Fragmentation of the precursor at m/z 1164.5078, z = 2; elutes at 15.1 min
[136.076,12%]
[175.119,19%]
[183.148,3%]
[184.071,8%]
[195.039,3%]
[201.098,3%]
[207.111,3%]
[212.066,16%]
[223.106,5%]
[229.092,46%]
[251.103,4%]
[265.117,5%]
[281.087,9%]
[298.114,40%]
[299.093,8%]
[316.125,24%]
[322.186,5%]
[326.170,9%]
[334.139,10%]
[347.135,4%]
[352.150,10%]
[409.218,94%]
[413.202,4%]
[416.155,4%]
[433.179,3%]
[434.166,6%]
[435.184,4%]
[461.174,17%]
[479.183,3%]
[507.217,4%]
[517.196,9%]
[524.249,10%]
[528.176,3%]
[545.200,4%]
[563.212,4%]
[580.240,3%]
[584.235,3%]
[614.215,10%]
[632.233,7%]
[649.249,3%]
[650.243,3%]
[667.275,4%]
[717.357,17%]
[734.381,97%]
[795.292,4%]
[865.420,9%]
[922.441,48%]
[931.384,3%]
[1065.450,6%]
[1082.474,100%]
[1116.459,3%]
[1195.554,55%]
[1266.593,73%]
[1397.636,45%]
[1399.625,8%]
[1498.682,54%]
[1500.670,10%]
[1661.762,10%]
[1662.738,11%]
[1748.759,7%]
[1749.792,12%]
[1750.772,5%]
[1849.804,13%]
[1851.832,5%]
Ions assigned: 136.076 is immonium Y | 175.119 is y1 | 201.098 is a2 | 212.066 is b2-NH3 | 223.106 is int(SY-CO) | 229.092 is b2 | 251.103 is int(SY) | 265.117 is int(YT) | 298.114 is b3-H2O | 299.093 is b3-NH3 | 316.125 is b3 | 322.186 is y2 | 326.170 is int(PLD) | 334.139 is int(SYT-H2O) | 352.150 is int(SYT) | 409.218 is y3 | 413.202 is int(PLDS) | 461.174 is b4-H2O | 479.183 is b4 | 507.217 is y4-NH3 | 524.249 is y4 | 563.212 is b5-NH3 | 580.240 is b5 | 649.249 is b6-H2O | 650.243 is b6-NH3 | 667.275 is b6 | 717.357 is y6-NH3 | 734.381 is y6 | 865.420 is y7 | 922.441 is y8 | 931.384 is b8 | 1065.450 is y9-NH3 | 1082.474 is y9 | 1195.554 is y10 | 1266.593 is y11 | 1397.636 is y12 | 1498.682 is y13 | 1661.762 is y14 | 1748.759 is y15 | 1849.804 is y16
Leading candidate: NNSYTSYTMAIC[Carbamidomethyl]GMPLDSFR
ID confidence: 99%
PTMs: carbamidomethylation on C12
Chemical formula: C99H150N26O33S3
Theoretical neutral mass: 2327.0021 Da
Residues the ladder does not order: P15-L16

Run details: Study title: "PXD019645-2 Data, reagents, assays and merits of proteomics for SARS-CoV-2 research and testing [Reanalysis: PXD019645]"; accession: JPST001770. Cell line proteomes, deep-scale with peptide fractionation; LC-MS/MS on an Orbitrap Fusion Lumos; reanalysed with MaxQuant. The protease used was trypsin. The measurements were made on Orbitrap Fusion Lumos.